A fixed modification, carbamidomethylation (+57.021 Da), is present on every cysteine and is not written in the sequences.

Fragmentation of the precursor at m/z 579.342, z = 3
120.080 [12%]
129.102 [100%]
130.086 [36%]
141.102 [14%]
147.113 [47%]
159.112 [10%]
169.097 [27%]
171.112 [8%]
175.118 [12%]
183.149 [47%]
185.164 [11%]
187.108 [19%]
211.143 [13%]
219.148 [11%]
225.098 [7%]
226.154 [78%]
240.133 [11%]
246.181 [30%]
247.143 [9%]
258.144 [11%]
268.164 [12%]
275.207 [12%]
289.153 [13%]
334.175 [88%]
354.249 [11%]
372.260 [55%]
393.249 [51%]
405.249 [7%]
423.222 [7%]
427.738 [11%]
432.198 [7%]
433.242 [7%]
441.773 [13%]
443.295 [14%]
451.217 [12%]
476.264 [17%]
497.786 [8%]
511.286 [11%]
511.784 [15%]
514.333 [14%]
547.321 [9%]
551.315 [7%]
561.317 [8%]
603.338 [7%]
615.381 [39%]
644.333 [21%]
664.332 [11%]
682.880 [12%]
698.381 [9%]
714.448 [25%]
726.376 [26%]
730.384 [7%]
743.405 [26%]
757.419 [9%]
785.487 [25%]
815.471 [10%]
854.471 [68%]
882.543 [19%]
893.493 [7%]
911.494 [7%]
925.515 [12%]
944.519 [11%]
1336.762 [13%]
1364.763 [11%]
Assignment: PITREEKPAVTAAPKK
Confidence: 0.99
Competing matches: nothing close
Mods: none | Molecular formula: C77H134N22O23 | Calculated monoisotopic mass: 1734.9992 Da | Backbone bonds with an ion: 11 of 15 | Protein match: Alpha-crystallin B chain (CRYAB, P02511) | Protein positions: 160-175 | Species: Homo sapiens | Neutral mass: 1735.004 Da
Annotated peaks: 129.102 y1-H2O, 130.086 y1-NH3, 141.102 internal-PA-CO, 147.113 y1, 169.097 internal-PA, 171.112 internal-AV, 183.149 a2, 211.143 b2, 226.154 internal-KP, 240.133 internal-AAP, 258.144 internal-EK, 268.164 internal-PAV, 275.207 y2, 354.249 y3-H2O, 372.260 y3, 393.249 y8²⁺, 427.738 b7²⁺, 441.773 y9²⁺, 443.295 y4, 476.264 b8²⁺, 511.286 internal-PAVTAA, 511.784 b9²⁺, 514.333 y5, 561.317 b10²⁺, 615.381 y6, 682.880 b13²⁺, 698.381 a6, 714.448 y7, 726.376 b6, 785.487 y8, 854.471 b7, 882.543 y9

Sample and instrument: The biological source of the sample is Homo sapiens. The sample: clinical group: histologically normal; time: fetal; material: heart; extract: basic reversed-phase peptide fractionation; method: basic reversed-phase fractionation, LTQ Orbitrap Elite; fraction: 23. Tandem mass spectra were obtained by HCD.